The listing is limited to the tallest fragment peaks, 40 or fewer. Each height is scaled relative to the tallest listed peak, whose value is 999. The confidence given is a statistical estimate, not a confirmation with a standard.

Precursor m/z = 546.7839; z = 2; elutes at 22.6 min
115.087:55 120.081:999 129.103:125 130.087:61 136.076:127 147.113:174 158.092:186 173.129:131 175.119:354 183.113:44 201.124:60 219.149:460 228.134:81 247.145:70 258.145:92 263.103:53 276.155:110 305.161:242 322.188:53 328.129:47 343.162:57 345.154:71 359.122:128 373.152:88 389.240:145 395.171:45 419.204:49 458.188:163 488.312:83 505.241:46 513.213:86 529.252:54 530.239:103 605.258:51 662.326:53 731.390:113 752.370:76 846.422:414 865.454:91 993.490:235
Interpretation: VFDNEVIEK, probability 99%
Modified residues: none | Elemental formula: C49H77N11O17 | Calculated mass: 1091.5499 Da | Precursor mass error: +3.1 ppm | Share of listed intensity explained: 62% | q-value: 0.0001 | Observed mass: 1091.553 Da
Identified fragments: y1 = 147.113, y2 = 276.155, y3 = 389.240, y4 = 488.312, y6 = 731.390, y7 = 846.422, y8 = 993.490, b2 = 247.145, b5 = 605.258, y1-H2O = 129.103, y1-NH3 = 130.087, y2-H2O = 258.145, a2 = 219.149, internal FD = 263.103, internal NEV = 343.162, internal DNE = 359.122, internal DNEV = 458.188, Imm-F = 120.081

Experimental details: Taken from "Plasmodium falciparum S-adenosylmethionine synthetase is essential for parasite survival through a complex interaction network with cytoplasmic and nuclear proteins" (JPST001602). The sample: organism: Plasmodium falciparum; strain: NF54; extract: streptavidin pull-down of biotinylated proteins; method: nanoLC-MS/MS Orbitrap Exploris 480 DDA positive mode. The sample was digested using trypsin. Ions fragmented via HCD.